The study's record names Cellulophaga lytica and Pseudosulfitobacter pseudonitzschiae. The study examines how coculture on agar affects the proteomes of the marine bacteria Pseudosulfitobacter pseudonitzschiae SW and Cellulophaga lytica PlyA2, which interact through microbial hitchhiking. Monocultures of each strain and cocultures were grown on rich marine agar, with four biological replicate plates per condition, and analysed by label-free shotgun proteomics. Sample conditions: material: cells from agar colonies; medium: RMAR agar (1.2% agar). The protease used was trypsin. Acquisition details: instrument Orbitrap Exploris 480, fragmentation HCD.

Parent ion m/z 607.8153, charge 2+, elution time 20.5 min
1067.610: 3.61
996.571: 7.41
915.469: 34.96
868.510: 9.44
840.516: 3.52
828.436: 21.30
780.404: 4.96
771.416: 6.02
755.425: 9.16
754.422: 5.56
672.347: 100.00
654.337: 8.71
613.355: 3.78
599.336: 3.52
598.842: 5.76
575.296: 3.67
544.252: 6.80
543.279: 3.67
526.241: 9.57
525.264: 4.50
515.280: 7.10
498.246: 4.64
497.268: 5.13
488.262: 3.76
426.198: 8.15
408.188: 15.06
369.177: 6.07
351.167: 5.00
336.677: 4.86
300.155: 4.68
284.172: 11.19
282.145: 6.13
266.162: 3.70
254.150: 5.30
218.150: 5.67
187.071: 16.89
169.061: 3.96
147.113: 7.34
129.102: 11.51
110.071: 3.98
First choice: EGLSGVPSGFHK
Confidence: high, 99%
Chemical formula: C54H83N15O17
Precursor mass error: +5.7 ppm
Intensity explained: 75%
Protein: Replicative DNA helicase (Celly_2399, F0RH12)
Measured neutral mass: 1213.616 Da
Labelled peaks: imm(H) at 110.071, y1-H2O at 129.102, y1 at 147.113, b2-H2O at 169.061, b2 at 187.071, internal GVP at 254.150, y2-H2O at 266.162, b3-H2O at 282.145, y2 at 284.172, b3 at 300.155, y6^2+ at 336.677, b4-H2O at 369.177, b5-H2O at 426.198, y4 at 488.262, a6 at 515.280, b6-H2O at 525.264, internal PSGFH at 526.241, b6 at 543.279, y5 at 575.296, y6-H2O at 654.337, y6 at 672.347, y7 at 771.416, y8 at 828.436, y9 at 915.469